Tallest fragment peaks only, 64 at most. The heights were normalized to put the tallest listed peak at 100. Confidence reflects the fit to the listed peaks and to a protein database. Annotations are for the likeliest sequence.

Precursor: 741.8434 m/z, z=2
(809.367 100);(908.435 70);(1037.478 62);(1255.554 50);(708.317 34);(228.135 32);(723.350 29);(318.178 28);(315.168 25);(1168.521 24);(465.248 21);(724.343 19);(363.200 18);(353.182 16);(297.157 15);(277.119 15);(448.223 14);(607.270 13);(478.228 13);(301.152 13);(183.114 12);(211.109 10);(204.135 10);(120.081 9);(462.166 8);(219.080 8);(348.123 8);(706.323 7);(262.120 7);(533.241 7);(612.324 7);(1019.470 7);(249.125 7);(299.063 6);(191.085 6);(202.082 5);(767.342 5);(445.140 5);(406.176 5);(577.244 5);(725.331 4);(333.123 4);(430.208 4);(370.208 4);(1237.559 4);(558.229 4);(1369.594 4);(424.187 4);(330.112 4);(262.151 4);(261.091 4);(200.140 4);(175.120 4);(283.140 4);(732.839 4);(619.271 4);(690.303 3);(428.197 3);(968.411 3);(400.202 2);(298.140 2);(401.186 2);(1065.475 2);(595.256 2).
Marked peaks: y7 = 809.37; y8 = 908.44; y9 = 1037.48; y11 = 1255.55; y6 = 708.32; b2 = 228.14; b3 = 315.17; y10 = 1168.52; y3 = 363.20; b3-H2O = 297.16; y5 = 607.27; y4 = 478.23; b2-NH3 = 211.11; internal-NSME = 462.17; internal-SM = 219.08; internal-SME = 348.12; y9-H2O = 1019.47; internal-SM-CO = 191.09; internal-NS = 202.08; internal-NSM = 333.12; b5-NH3 = 558.23; y12 = 1369.59; internal-SME-H2O = 330.11; y2 = 262.15; internal-ME = 261.09; a2 = 200.14; y1 = 175.12; precursor-H2O^2 = 732.84; y11-H2O^2 = 619.27; y6-H2O = 690.30; b4-H2O = 428.20; b3-NH3 = 298.14
Candidate peptides: {"LNSMEVTTEDTSR": "very high, 99%"}
Formula: C58H99N17O26S
Calculated mass: 1481.6668 Da
Precursor error: +3.7 ppm
Matched intensity: 66%
Bond coverage: 12 of 12
From protein: Uncharacterized protein C11orf24 (C11orf24, Q96F05)
Residues: 74-86
Organism: Homo sapiens
Neutral mass: 1481.672 Da
Residues whose order the peaks leave open: none

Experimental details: Taxon: Homo sapiens. Frag. method: HCD.